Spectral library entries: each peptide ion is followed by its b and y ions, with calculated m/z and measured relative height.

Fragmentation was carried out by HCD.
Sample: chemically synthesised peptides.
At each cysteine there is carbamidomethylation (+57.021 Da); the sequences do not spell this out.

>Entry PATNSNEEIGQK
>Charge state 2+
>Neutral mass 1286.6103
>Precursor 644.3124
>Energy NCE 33
m/z (Th),height,Ion
147.113,42,y1
169.097,100,b2
270.145,28,b3
332.193,76,y3
445.277,44,y4
574.320,15,y5
703.362,31,y6
843.348,27,b8
904.437,40,y8
1018.480,41,y9
1119.528,56,y10
1190.565,59,y11

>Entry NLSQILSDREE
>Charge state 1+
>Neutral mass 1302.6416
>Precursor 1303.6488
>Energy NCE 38
m/z (Th),height,Ion
228.134,100,b2
277.103,2,y2
315.166,18,b3
433.204,78,y3
443.225,25,b4
548.231,7,y4
556.309,19,b5
635.263,9,y5
669.393,4,b6
748.347,9,y6
861.431,6,y7
989.490,3,y8
1027.553,10,b9
1076.522,3,y9
1156.596,7,b10

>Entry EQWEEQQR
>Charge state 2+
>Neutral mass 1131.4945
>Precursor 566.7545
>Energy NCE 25
m/z (Th),height,Ion
175.119,14,y1
258.108,40,b2
303.178,23,y2
345.164,1,y5²⁺
431.236,36,y3
438.204,47,y6²⁺
444.188,5,b3
502.233,3,y7²⁺
560.279,74,y4
573.230,3,b4
689.321,70,y5
702.273,1,b5
830.332,1,b6
875.401,100,y6
958.390,1,b7
1003.459,1,y7

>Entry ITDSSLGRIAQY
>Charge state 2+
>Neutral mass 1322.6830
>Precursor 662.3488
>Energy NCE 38
m/z (Th),height,Ion
182.081,16,y1
215.139,32,b2
310.140,7,y2
330.166,6,b3
381.177,2,y3
415.722,1,b8²⁺
417.198,2,b4
504.230,3,b5
617.314,3,b6
650.362,8,y5
707.383,69,y6
820.468,41,y7
830.437,24,b8
907.500,45,y8
943.521,4,b9
994.532,92,y9
1014.558,12,b10
1109.559,100,y10
1142.616,4,b11
1210.606,59,y11

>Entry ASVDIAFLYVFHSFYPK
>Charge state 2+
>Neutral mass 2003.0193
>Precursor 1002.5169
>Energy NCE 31
m/z (Th),height,Ion
147.113,8,y1
159.076,21,b2
244.166,71,y2
258.145,4,b3
373.172,100,b4
407.229,15,y3
486.256,29,b5
554.297,9,y4
557.293,10,b6
641.329,26,y5
704.361,13,b7
724.374,4,y11²⁺
778.388,35,y6
799.406,5,b14²⁺
817.445,7,b8
925.457,37,y7
980.509,3,b9
1024.525,36,y8
1079.577,2,b10
1187.588,63,y9
1300.672,38,y10
1363.704,3,b12
1447.741,38,y11
1518.778,32,y12

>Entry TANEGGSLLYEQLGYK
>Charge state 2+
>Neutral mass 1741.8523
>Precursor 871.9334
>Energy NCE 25
m/z (Th),height,Ion
147.113,12,y1
173.092,18,b2
287.135,21,b3
310.176,11,y2
367.198,42,y3
416.178,31,b4
473.199,8,b5
480.282,20,y4
530.221,5,b6
563.811,1,y9²⁺
608.340,21,y5
617.253,8,b7
664.348,1,y12²⁺
728.870,5,y13²⁺
730.337,11,b8
737.383,43,y6
785.891,36,y14²⁺
821.410,4,y15²⁺
843.421,13,b9
900.446,100,y7
1006.484,5,b10
1013.530,79,y8
1126.614,40,y9
1135.527,4,b11
1213.646,26,y10
1263.585,4,b12
1270.668,34,y11
1327.689,86,y12
1376.669,5,b13
1433.691,2,b14
1456.732,21,y13
1570.775,8,y14
1596.754,1,b15
1641.812,1,y15

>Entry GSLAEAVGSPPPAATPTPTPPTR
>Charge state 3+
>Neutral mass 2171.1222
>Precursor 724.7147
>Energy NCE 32
m/z (Th),height,Ion
145.061,7,b2
175.119,7,y1
235.640,15,y4²⁺
258.145,27,b3
329.182,20,b4
334.690,21,y6²⁺
373.219,7,y3
385.214,6,y7²⁺
433.740,12,y8²⁺
458.225,12,b5
470.272,27,y4
529.262,18,b6
628.330,14,b7
652.354,48,y13²⁺
668.373,69,y6
700.880,69,y14²⁺
769.420,12,y7
866.473,100,y8
967.521,11,y9
1038.558,7,y10
1206.648,22,y12
1303.700,19,y13

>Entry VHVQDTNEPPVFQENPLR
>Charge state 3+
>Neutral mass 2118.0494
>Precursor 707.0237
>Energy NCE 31
m/z (Th),height,Ion
175.119,21,y1
237.135,13,b2
288.203,4,y2
336.203,12,b3
385.256,9,y3
462.215,10,b8²⁺
464.262,6,b4
499.299,14,y4
510.741,7,b9²⁺
550.298,15,y9²⁺
559.267,5,b10²⁺
579.289,7,b5
598.825,100,y10²⁺
628.341,19,y5
680.336,9,b6
720.367,29,y12²⁺
756.400,25,y6
794.379,16,b7
903.468,47,y7
923.422,48,b8
1002.537,10,y8
1020.474,4,b9
1099.589,36,y9
1196.642,16,y10

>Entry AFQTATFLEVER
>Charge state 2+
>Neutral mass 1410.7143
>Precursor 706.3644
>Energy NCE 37
m/z (Th),height,Ion
175.119,47,y1
219.113,31,b2
304.162,11,y2
347.171,13,b3
403.230,31,y3
448.219,6,b4
532.273,35,y4
533.282,4,y9²⁺
620.304,1,b6
645.357,52,y5
792.425,57,y6
893.473,100,y7
964.510,77,y8
1065.557,97,y9
1193.616,23,y10